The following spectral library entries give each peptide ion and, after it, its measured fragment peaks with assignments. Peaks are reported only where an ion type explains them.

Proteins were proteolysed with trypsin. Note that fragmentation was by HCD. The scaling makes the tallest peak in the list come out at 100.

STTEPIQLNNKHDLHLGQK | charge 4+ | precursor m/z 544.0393
129.102	9	y1-H2O
147.111	8	y1
161.092	25	a2
189.086	25	b2
272.124	15	b3-H2O
332.193	9	y3
348.215	10	y6++
445.275	10	y4
582.321	12	y5
585.659	80	y15+++
585.993	100	y15+++ M+1
652.340	15	y11++
700.363	8	y12-NH3++
708.883	27	y12++
764.405	41	y13-NH3++
772.914	32	y13++
773.414	34	y13++ M+1
829.440	13	y14++
877.984	46	y15++
947.488	14	y8
Estimated confidence: high